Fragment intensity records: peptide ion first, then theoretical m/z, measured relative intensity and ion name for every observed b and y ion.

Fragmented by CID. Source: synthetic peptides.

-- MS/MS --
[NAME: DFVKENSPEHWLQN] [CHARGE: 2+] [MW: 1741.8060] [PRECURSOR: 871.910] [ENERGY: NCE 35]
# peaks
261.119/2 y2
263.103/5 b2
362.171/5 b3
374.203/3 y3
410.695/1 b7^2+
459.222/3 b8^2+
490.266/2 b4
523.743/2 b9^2+
560.283/6 y4
562.760/1 y9^2+
592.273/4 b10^2+
619.309/7 b5
627.281/3 y10^2+
685.312/14 b11^2+
691.328/14 y11^2+
697.342/15 y5
733.352/20 b6
740.863/19 y12^2+
741.854/24 b12^2+
805.884/100 b13^2+
814.397/66 y13^2+
820.384/17 b7
826.384/10 y6

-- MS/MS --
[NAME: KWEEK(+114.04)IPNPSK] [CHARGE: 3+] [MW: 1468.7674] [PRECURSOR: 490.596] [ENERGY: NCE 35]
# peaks
271.650/13 y5^2+
315.182/3 b2
328.192/1 y6^2+
331.198/6 y3
408.206/5 b5^2+
444.224/7 b3
445.241/4 y4
449.261/3 y7^2+
464.748/48 b6^2+
513.783/2 y8^2+
542.293/100 y5
570.296/4 b8^2+
573.267/11 b4
655.377/4 y6
662.338/2 b10^2+
671.344/6 y10^2+
815.405/4 b5
928.489/4 b6

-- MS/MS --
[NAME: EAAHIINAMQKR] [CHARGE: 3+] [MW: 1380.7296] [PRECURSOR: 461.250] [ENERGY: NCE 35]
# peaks
175.119/11 y1
201.087/5 b2
272.124/4 b3
281.660/6 y4^2+
303.214/8 y2
317.179/12 y5^2+
318.179/4 b6^2+
374.200/22 y6^2+
375.201/7 b7^2+
409.183/9 b4
410.719/7 b8^2+
430.742/57 y7^2+
431.272/78 y3
476.239/3 b9^2+
487.284/100 y8^2+
522.267/9 b5
540.269/1 b10^2+
555.814/59 y9^2+
562.313/24 y4
591.332/73 y10^2+
604.316/8 b11^2+
626.851/11 y11^2+
633.350/12 y5
635.351/5 b6
747.393/9 y6
749.394/3 b7
820.431/4 b8
860.477/2 y7

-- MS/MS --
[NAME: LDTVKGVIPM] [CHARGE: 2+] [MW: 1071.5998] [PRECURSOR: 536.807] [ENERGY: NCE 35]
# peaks
229.118/2 b2
247.111/76 y2
279.168/2 b5^2+
330.166/1 b3
360.195/8 y3
372.228/3 y7^2+
413.755/1 b8^2+
422.752/2 y8^2+
429.234/3 b4
459.264/1 y4
462.282/13 b9^2+
480.265/7 y9^2+
516.285/2 y5
557.329/1 b5
644.380/3 y6
713.419/10 b7
743.448/2 y7
826.503/100 b8
844.496/5 y8

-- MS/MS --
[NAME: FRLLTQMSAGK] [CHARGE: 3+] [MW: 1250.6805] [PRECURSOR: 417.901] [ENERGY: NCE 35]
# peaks
147.113/1 y1
204.134/5 y2
247.126/11 y5^2+
265.676/5 b4^2+
275.171/12 y3
304.177/7 b2
311.155/22 y6^2+
316.200/37 b5^2+
362.203/93 y4
380.229/78 b6^2+
445.749/35 b7^2+
474.763/2 y9^2+
489.265/13 b8^2+
493.244/100 y5
524.784/2 b9^2+
530.345/25 b4
552.813/3 y10^2+
553.295/4 b10^2+
621.302/34 y6
631.393/20 b5
722.350/7 y7
759.451/16 b6

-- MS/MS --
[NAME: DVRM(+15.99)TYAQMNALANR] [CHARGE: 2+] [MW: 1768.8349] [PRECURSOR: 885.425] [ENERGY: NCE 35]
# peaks
778.377/2 y13^2+
789.404/1 y7
827.911/55 y14^2+
853.387/100 b7
988.499/2 y9
1151.563/1 y10

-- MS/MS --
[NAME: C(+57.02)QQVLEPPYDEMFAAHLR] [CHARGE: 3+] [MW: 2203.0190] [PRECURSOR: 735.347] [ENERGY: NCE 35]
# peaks
288.203/1 y2
289.096/6 b2
417.155/9 b3
425.262/3 y3
496.299/3 y4
516.224/10 b4
567.336/5 y5
629.308/7 b5
675.319/2 y11^2+
714.405/6 y6
723.845/100 y12^2+
758.350/10 b6
788.367/18 y13^2+
845.445/50 y7
894.443/27 y15^2+
958.919/26 b16^2+
974.488/2 y8
1446.683/2 y12

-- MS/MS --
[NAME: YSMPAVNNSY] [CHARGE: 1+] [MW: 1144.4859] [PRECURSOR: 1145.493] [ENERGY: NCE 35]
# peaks
382.143/4 b3
479.196/5 b4
497.199/3 y4
550.233/2 b5
596.267/6 y5
649.301/10 b6
763.344/7 b7
764.357/100 y7
877.387/8 b8
895.398/33 y8
964.419/11 b9
982.430/1 y9

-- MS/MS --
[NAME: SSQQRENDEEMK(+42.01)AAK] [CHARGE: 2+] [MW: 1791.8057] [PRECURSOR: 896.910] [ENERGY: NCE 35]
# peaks
289.187/8 y3
303.130/1 b3
431.188/2 b4
459.293/14 y4
537.726/1 b9^2+
587.290/6 b5
590.333/22 y5
602.247/2 b10^2+
681.820/1 y11^2+
716.332/8 b6
719.376/15 y6
745.849/2 y12^2+
752.820/13 b12^2+
788.339/11 b13^2+
809.878/4 y13^2+
823.857/6 b14^2+
830.375/15 b7
848.418/84 y7
853.394/2 y14^2+
945.402/100 b8
963.445/3 y8
1074.445/23 b9
1077.488/7 y9
1203.487/37 b10
1206.531/9 y10
1334.528/26 b11
1362.632/3 y11
1504.633/28 b12
1575.670/26 b13
1618.749/2 y13
1646.708/16 b14